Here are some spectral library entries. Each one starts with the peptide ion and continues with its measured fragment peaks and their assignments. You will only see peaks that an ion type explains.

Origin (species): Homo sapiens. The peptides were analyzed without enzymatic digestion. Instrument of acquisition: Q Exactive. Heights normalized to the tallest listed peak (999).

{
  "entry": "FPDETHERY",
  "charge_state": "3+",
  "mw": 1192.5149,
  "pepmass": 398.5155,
  "moz": [136.076,182.082,185.092,213.087,217.082,217.133,245.077,302.646,338.183,342.130,349.491,353.170,467.224,514.721,604.284,705.331,816.362,834.374,949.398,1046.455],
  "h": [83,15,92,143,39,38,52,72,56,55,50,84,212,48,280,327,189,268,999,520],
  "ann": ["immonium Y","y1","int(PD-28)","int(PD)","int(DE-28)","a2","int(DE)","y4^2","y2","int(PDE)","y8^3","y5^2","y3","y8-18^2","y4","y5","y6-18","y6","y7","y8"]
}
Probability: 0.99

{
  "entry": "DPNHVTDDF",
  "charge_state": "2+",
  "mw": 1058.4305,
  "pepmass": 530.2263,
  "moz": [166.086,281.113,464.188,535.263,563.255,664.297,779.330,894.350],
  "h": [999,274,438,314,491,437,825,460],
  "ann": ["y1","y2","b4","a5","b5","b6","b7","b8"]
}
Probability: 0.99

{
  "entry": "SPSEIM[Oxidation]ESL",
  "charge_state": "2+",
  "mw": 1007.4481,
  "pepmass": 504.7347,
  "moz": [132.102,157.097,185.092,199.071,201.124,217.082,219.134,254.114,259.075,261.128,277.085,314.136,330.168,346.106,364.118,372.159,383.156,390.170,401.167,427.218,477.202,486.256,496.241,514.251,574.253,597.288,643.275,661.287,726.330,772.318,790.329,859.344,877.360,903.418],
  "h": [610,309,312,123,146,106,503,85,91,98,321,131,124,165,236,98,241,171,596,162,220,317,216,999,96,191,342,950,452,185,523,233,118,100],
  "ann": ["y1","a2","b2","int(SE-18)","y2-18","int(SE)","y2","b3-18","int(M[Oxidation]E-18)","int(IM[Oxidation])","int(M[Oxidation]E)","int(PSE)","y3-18","int(M[Oxidation]ES-18)","int(M[Oxidation]ES)","int(EIM[Oxidation]-18)","b4-18","int(EIM[Oxidation])","b4","int(PSEI)","y4-18","a5","b5-18","b5","int(PSEIM[Oxidation])","b6-64","b6-18","b6","b7-64","b7-18","b7","b8-18","b8","y8-18"]
}
Probability: 0.99

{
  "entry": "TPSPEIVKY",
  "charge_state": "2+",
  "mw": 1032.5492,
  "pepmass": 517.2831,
  "moz": [136.076,171.113,182.081,199.108,310.175,374.715,466.759,625.317,651.373,724.381,748.420,835.456],
  "h": [641,114,999,162,185,97,94,131,104,116,326,237],
  "ann": ["immonium Y","a2","y1","b2","y2","y6^2","y8^2","b6","y5","b7","y6","y7"]
}
Probability: 0.99